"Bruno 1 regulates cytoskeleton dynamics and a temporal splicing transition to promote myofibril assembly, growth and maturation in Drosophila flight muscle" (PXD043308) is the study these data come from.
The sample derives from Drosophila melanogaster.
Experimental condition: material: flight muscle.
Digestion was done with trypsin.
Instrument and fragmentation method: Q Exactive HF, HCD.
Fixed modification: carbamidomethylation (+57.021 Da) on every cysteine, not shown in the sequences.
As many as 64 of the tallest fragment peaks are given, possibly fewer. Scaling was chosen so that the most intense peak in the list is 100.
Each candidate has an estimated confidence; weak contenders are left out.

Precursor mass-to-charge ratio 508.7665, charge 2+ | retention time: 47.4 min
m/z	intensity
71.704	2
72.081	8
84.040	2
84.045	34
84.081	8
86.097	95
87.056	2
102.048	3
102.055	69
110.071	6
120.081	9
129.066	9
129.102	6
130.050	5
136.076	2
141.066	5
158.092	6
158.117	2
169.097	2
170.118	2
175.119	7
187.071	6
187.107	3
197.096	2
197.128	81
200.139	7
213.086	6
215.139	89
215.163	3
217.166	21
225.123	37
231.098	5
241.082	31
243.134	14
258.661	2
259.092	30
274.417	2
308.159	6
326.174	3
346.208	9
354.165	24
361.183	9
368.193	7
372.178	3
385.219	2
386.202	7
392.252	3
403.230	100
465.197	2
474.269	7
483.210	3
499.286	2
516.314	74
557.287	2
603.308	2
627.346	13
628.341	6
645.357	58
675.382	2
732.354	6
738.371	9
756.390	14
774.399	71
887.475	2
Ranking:
1) ELEEDILR 75%
2) ELEEIDLR 25%
Matched peaks, assuming the first: 84.045 = imm E-H2O, 86.097 = imm L/I, 102.055 = a1, 158.092 = y1-NH3, 175.119 = y1, 215.139 = a2, 225.123 = b2-H2O, 231.098 = EE-CO internal, 241.082 = EE-H2O internal, 243.134 = b2, 258.661 = y4^2+, 259.092 = EE internal, 354.165 = b3-H2O, 372.178 = b3, 483.210 = b4-H2O, 499.286 = y4-NH3, 516.314 = y4, 627.346 = y5-H2O, 645.357 = y5, 756.390 = y6-H2O, 774.399 = y6, 887.475 = y7